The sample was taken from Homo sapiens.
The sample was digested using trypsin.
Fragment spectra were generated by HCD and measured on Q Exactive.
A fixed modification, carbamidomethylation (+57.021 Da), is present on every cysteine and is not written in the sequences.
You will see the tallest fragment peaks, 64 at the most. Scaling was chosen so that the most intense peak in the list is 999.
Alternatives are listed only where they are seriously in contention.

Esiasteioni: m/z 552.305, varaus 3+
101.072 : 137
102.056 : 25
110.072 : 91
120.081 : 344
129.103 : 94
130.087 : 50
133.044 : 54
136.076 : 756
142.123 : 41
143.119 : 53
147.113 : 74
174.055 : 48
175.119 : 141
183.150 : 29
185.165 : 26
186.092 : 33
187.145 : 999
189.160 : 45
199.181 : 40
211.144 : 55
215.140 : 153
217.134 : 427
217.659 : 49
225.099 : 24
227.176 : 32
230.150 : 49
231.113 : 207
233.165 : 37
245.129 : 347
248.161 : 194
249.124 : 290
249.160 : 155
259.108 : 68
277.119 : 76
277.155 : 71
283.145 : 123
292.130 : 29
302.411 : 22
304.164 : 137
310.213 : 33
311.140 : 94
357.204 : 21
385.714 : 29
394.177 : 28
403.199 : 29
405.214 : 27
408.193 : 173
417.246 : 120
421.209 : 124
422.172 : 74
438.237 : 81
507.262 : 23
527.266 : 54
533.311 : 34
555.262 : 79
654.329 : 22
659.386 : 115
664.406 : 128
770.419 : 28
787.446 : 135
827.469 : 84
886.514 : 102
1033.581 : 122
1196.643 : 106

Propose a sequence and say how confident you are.
TLPFYFVQK(gg)IER
Estimated probability: 99%

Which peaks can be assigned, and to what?
101.072  Q immonium
102.056  E immonium
120.081  F immonium
136.076  Y immonium
175.119  y1
183.150  int. LP-CO
187.145  a2
211.144  int. LP
215.140  b2
217.134  int. PF-CO
245.129  int. PF
283.145  int. FY-CO
304.164  y2
311.140  int. FY
385.714  y5-NH3++
408.193  int. PFY
417.246  y3
555.262  int. PFYF
654.329  int. PFYFV
659.386  y4
770.419  y5-NH3
787.446  y5
886.514  y6
1033.581  y7
1196.643  y8

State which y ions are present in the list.
y1, y2, y3, y4, y5, y6, y7 and y8.

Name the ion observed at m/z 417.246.
m/z 417.246 is due to y3, that is, the last 3 residues (IER), charge 1+.